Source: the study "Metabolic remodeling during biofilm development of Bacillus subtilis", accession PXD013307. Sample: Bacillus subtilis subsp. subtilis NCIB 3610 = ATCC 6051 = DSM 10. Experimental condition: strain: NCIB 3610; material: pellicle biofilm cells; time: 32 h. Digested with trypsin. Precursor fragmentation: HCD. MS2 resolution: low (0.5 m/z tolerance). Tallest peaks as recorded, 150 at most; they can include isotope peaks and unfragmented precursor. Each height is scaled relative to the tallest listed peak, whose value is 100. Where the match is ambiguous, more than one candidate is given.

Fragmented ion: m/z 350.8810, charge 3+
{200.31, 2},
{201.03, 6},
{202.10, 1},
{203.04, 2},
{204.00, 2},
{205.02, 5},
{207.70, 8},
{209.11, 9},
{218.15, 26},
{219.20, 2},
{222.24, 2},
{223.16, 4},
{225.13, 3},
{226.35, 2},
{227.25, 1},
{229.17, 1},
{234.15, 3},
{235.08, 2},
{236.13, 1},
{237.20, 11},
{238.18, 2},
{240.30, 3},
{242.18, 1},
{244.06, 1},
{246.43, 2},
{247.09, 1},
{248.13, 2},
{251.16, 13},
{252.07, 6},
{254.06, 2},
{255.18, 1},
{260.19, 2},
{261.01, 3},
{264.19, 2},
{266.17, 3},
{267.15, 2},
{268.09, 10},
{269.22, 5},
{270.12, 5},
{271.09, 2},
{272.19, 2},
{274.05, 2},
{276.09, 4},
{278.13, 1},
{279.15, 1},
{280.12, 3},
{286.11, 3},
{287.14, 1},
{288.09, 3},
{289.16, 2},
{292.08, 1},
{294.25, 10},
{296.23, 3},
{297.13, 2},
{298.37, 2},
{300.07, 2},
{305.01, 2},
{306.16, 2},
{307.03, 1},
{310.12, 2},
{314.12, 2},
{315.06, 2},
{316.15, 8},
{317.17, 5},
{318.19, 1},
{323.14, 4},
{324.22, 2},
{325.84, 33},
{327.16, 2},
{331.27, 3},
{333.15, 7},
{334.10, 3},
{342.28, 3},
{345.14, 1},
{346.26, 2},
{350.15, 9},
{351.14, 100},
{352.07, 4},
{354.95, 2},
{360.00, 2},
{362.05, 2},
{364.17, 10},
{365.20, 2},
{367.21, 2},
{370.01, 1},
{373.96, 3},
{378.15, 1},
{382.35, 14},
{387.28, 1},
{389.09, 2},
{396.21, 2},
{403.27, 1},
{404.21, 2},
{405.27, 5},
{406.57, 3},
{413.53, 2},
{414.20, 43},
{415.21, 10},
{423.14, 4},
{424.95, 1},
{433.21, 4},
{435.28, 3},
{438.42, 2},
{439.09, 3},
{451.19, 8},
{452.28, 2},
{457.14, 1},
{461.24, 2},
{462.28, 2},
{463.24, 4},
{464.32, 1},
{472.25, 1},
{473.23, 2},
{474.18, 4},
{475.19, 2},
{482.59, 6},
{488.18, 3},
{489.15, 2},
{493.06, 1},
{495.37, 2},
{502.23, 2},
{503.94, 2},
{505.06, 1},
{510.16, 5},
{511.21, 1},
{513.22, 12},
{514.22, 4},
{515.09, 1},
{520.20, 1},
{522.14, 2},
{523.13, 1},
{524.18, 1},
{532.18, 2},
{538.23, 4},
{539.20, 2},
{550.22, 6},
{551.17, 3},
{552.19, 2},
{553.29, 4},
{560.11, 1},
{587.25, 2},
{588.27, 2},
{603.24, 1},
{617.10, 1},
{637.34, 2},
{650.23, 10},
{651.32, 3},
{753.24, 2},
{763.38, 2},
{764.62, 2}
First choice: SSLLHVPVAK [almost certain]
Mods: none
Calculated mass: 1049.6233 Da
Precursor mass error: -2.1 ppm
Share of listed intensity explained: 28%
Bond coverage: 6 of 9
Protein: 5-methyltetrahydropteroyltriglutamate--homocysteine methyltransferase (metE, P80877)
Position in protein: 324-333
Observed mass: 1049.621 Da
Termini: one end was not made by the enzyme
Peak assignments: y4^2 (207.70); y2 (218.15); b3 (288.09); y6^2 (325.84); y7^2 (382.35); y4 (414.20); y4+i (415.21); y9^2 (482.59); y5 (513.22); y5+i (514.22); b5 (538.23); b5+i (539.20); b6 (637.34); y6 (650.23); y6+i (651.32); y7 (763.38)